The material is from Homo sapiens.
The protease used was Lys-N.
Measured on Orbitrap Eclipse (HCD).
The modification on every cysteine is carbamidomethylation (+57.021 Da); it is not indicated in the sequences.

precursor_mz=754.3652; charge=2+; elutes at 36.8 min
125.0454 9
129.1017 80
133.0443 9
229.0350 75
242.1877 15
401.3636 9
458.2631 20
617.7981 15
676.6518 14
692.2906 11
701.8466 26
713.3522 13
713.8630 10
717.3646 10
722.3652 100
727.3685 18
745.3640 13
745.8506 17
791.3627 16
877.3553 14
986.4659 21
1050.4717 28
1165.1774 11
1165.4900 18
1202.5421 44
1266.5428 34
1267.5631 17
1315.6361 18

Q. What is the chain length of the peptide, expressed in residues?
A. It contains 13 residues.

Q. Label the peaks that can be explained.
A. 692.2906 y6, 791.3627 y7, 1050.4717 y9, 1165.4900 y10, 1266.5428 y11, 242.1877 b2, 458.2631 b4, 717.3646 b6, 617.7981 b10(2+), 701.8466 b12(2+), 727.3685 y7-CH4SO, 986.4659 y9-CH4SO, 1202.5421 y11-CH4SO, 1315.6361 y12-CH4SO, 722.3652 precursor-CH4SO(2+), 745.3640 precursor-H2O(2+), 745.8506 precursor-NH3(2+), 133.0443 immonium C(cam)

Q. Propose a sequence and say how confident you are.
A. KLTDCVVM[Oxidation]RDPAS
Conf.: confident, 99%

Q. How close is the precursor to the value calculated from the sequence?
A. The m/z calculates to 754.3658, so the error is -0.8 ppm.

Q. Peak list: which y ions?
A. y6, y7, y9, y10 and y11.

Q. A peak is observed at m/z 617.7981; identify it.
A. m/z 617.7981 is b10(2+): the first 10 residues (KLTDCVVMRD), charge 2+.

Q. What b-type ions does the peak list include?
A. b2, b4, b6, b10 and b12.